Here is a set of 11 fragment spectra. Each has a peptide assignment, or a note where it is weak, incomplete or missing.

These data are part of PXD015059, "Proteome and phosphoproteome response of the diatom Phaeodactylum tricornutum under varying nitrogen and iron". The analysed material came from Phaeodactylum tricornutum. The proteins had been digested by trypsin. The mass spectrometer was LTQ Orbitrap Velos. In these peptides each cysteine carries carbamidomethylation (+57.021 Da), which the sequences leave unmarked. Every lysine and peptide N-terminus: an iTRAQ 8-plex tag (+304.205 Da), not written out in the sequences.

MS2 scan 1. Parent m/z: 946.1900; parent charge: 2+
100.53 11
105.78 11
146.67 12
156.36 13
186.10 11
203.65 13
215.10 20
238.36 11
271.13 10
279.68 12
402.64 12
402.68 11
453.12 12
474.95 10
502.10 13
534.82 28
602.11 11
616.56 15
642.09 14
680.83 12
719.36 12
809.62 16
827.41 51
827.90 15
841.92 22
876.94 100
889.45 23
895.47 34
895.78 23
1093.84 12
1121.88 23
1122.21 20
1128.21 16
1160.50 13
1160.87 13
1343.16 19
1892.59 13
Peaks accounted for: nothing assigned
Sequence: unknown

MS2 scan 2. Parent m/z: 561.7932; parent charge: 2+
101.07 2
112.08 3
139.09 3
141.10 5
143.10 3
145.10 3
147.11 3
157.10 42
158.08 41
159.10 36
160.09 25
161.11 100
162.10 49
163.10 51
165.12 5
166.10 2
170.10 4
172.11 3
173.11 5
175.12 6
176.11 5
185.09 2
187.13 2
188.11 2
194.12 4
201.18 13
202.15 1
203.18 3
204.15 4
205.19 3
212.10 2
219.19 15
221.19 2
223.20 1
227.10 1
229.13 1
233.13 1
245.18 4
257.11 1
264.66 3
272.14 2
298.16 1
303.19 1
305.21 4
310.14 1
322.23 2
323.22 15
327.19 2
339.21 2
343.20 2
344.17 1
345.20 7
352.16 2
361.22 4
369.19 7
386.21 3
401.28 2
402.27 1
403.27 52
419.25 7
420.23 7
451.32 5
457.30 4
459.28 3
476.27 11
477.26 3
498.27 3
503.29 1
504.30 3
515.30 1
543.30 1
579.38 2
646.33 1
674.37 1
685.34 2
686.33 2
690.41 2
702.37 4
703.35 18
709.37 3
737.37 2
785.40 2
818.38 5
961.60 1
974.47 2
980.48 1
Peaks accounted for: y1 = 175.12, y3 = 386.21, y5 = 646.33, y6 = 703.35, b1 = 420.23, b2 = 477.26, b4 = 737.37, y2-NH3 = 272.14, y3-NH3 = 369.19, y6-NH3 = 686.33, a4 = 709.37, tag ion = 305.21
Sequence: DGPYPNR (unlikely, 35%); or another sequence or form (likely, 65%)

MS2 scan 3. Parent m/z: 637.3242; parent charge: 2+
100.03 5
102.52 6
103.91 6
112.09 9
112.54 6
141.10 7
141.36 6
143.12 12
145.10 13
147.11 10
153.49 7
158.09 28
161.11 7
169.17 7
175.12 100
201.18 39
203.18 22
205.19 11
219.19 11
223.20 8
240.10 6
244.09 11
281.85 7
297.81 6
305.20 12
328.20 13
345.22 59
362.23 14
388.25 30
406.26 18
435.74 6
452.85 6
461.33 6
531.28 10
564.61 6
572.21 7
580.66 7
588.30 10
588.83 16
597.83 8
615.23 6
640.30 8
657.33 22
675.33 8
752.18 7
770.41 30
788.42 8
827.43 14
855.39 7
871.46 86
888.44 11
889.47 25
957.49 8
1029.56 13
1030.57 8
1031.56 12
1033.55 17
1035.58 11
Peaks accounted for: y1 = 175.12, y3 = 345.22, y5 = 531.28, y6 = 588.30, b1 = 406.26, y1-NH3 = 158.09, y3-NH3 = 328.20, y7-H3PO4 = 657.33, y8-H3PO4 = 770.41, immonium R-NH3 = 112.09
Sequence: TLS[Phospho]GGEGLR (probable, 85%); or another sequence or form (unlikely, 15%)
Molecular formula: C43[13C]7H89N15[15N]O20P
Precursor error: -3.4 ppm
Species: Phaeodactylum tricornutum

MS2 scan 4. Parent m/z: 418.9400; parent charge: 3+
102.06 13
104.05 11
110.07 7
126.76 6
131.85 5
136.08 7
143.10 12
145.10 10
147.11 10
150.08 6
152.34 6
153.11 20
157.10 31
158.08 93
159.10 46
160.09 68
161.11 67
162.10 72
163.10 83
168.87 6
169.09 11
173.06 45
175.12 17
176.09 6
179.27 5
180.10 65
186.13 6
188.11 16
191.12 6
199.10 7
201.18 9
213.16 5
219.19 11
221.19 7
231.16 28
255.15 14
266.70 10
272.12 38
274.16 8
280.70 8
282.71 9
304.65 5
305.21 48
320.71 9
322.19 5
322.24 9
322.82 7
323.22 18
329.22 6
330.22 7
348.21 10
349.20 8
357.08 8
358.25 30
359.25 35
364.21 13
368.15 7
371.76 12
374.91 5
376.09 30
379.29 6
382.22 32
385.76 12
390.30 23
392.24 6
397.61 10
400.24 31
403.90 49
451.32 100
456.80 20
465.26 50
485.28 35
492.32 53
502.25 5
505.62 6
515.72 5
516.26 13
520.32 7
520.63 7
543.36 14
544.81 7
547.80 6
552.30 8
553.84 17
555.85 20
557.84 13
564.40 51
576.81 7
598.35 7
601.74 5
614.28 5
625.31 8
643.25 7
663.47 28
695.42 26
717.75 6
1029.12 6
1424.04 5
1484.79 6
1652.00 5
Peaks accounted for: y1 = 175.12, y5 = 485.28, y7 = 695.42, y7++ = 348.21, b1++ = 231.16, b2++ = 280.70, b3++ = 329.22, b4++ = 385.76, b6++ = 456.80, b7++ = 492.32, y2-NH3 = 255.15, b2-NH3 = 543.36, b3-NH3++ = 320.71
Sequence: RVPLAAAPR (likely, 70%); or another sequence or form (unlikely, 30%)

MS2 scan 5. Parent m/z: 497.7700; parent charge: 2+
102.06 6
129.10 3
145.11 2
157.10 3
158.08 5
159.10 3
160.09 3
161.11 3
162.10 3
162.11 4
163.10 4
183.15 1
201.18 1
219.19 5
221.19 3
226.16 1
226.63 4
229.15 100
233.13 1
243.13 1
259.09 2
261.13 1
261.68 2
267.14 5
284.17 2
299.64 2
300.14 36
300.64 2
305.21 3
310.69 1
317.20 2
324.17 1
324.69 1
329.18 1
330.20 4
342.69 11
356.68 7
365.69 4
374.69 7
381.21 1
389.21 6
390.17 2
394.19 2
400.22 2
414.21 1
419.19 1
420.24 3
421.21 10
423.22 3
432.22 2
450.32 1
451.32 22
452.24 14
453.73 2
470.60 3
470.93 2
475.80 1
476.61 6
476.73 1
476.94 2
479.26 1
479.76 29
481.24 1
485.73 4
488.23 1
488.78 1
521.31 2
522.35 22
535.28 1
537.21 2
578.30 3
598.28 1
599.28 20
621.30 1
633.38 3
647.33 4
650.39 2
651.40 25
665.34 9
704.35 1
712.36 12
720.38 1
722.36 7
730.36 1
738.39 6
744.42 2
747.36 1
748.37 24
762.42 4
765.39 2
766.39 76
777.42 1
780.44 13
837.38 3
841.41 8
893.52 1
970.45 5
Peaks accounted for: nothing assigned
Sequence: no confident match

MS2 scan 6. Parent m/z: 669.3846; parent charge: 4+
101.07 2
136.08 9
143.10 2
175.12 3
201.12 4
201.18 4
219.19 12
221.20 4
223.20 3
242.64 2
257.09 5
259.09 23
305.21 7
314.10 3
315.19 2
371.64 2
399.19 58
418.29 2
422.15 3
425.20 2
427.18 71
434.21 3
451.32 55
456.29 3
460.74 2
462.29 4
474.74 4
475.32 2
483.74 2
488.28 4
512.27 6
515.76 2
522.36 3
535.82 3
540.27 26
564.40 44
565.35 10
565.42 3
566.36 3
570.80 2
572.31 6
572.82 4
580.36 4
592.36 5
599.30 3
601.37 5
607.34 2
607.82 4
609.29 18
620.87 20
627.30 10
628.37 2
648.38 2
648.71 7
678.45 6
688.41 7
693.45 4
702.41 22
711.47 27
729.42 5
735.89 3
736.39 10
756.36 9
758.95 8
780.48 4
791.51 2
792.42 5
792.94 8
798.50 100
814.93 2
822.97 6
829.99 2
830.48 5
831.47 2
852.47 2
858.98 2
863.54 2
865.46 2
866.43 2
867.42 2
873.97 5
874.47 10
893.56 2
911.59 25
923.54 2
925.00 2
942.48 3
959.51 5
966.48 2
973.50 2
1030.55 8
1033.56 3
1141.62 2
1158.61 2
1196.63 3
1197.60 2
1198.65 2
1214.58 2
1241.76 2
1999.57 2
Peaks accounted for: y1 = 175.12, y4 = 488.28, y5 = 601.37, y6 = 729.42, y7 = 830.48, y8 = 959.51, y9 = 1030.55, y10 = 1158.61, b3++ = 462.29, b4++ = 535.82, b5++ = 592.36, b6++ = 620.87, b7++ = 702.41, b8++ = 758.95, b9++ = 822.97, y8-NH3 = 942.48, y10-H2O++ = 570.80, b2-NH3 = 791.51, immonium Q = 101.07, immonium Y = 136.08, tag ion = 305.21
Sequence: KADFIGYIQAETQLEALR (probable, 90%)
Molecular formula: C107[13C]14H196N30[15N]2O35
Precursor error: +5.3 ppm
Species: Phaeodactylum tricornutum

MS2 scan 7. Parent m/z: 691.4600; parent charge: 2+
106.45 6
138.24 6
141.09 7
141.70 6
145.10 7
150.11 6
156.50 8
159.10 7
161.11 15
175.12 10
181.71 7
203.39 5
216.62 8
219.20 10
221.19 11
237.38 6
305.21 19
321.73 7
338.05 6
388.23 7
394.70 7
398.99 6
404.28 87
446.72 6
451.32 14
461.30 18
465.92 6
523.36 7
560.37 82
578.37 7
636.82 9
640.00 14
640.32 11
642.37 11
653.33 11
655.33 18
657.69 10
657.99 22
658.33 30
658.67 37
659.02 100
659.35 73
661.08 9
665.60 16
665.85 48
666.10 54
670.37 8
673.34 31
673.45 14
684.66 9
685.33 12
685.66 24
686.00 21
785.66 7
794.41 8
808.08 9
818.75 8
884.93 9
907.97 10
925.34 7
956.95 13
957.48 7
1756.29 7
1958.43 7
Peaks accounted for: nothing assigned
Sequence: unidentified

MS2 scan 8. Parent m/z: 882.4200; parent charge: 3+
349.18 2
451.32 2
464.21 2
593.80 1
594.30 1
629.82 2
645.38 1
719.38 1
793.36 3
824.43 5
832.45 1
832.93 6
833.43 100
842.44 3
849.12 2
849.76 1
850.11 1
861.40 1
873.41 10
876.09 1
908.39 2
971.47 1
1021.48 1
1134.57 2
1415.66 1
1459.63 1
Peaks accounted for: b6 = 971.47, b10 = 1415.66, b13++ = 873.41, b4-H3PO4 = 645.38, b13-H3PO4++ = 824.43, precursor-H3PO4+++ = 849.76
Sequence: TGS[Phospho]LLDTLDDSSRVS[Phospho]GHAPPR (unlikely, 25%); or T[Phospho]GSLLDTLDDSSRVS[Phospho]GHAPPR (unlikely, 20%); or another sequence or form (possible, 55%)
The doubt is over which residue is modified.

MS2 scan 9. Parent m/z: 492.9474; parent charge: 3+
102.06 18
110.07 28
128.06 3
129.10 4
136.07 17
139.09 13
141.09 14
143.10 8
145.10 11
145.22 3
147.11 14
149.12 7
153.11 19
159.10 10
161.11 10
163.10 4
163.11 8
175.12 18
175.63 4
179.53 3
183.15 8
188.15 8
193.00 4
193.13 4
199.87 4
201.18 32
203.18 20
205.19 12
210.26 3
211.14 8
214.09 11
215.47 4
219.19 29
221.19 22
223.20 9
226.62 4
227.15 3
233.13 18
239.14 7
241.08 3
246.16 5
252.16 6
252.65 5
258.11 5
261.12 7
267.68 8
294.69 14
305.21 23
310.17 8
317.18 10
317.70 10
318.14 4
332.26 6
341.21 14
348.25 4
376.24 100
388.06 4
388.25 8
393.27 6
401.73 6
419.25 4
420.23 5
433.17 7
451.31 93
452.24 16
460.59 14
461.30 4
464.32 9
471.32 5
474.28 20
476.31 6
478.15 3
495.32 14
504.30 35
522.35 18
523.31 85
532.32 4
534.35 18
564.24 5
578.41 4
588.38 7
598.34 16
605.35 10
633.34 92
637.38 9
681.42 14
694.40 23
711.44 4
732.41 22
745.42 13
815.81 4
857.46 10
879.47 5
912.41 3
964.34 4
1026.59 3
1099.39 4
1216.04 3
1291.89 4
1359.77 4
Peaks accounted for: y1 = 451.31, y2 = 598.34, y3 = 745.42, b1 = 376.24, b2 = 504.30, b3 = 633.34, b4 = 732.41, b5 = 879.47, y2-CH4SO = 534.35, a1 = 348.25, a2 = 476.31, a3 = 605.35, immonium E = 102.06, tag ion = 305.21
Sequence: AQEVFM[Oxidation]K (probable, 85%); or another sequence or form (unlikely, 15%)
Molecular formula: C52[13C]14H109N15[15N]2O18S
Precursor error: -4.3 ppm
Species: Phaeodactylum tricornutum

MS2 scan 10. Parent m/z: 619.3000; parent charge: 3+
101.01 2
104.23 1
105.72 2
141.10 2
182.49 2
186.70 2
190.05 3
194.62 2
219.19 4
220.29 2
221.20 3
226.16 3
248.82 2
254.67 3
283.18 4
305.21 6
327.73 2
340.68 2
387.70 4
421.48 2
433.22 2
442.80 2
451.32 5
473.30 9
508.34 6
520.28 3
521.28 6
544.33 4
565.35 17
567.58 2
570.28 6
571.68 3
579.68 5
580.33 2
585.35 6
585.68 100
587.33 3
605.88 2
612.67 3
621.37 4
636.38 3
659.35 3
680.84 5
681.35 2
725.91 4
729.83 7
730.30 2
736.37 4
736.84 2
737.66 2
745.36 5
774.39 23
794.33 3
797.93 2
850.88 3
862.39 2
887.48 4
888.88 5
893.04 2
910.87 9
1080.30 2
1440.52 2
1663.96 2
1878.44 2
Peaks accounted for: nothing assigned
Sequence: unidentified

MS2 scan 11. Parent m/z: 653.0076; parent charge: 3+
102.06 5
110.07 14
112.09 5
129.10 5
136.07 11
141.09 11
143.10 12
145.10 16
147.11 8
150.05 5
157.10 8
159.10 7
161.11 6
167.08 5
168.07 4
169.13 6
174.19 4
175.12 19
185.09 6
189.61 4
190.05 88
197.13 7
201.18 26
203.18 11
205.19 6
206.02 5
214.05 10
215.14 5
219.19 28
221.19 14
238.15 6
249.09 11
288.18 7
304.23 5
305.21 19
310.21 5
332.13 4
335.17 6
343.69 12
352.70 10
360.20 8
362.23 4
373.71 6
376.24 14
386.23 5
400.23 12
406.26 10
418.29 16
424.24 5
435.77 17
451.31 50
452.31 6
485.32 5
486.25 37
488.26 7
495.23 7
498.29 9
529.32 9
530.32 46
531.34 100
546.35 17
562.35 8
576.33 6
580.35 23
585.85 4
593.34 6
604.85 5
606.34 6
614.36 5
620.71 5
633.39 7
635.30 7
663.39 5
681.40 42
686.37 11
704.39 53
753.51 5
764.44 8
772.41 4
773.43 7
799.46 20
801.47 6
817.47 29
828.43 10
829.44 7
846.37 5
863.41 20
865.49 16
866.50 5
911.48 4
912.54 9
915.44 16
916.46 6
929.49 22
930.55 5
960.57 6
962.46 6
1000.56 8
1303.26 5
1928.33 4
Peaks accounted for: y1 = 451.31, y2 = 580.35, y3 = 681.40, y4 = 828.43, y5 = 929.49, b1 = 406.26, b5 = 915.44, y2-H2O = 562.35, y3-H2O = 663.39, y4-CH4SO = 764.44, y5-CH4SO = 865.49, y5-H2O = 911.48, b3-H3PO4 = 576.33, b4-H3PO4 = 704.39, b5-H3PO4 = 817.47, b6-H3PO4 = 930.55, immonium E = 102.06, tag ion = 305.21
Sequence: TTS[Phospho]QLLTM[Oxidation]TEK (likely, 70%); or TT[Phospho]SQLLTM[Oxidation]TEK (unlikely, 30%)
The doubt is over which residue is modified.
Species: Phaeodactylum tricornutum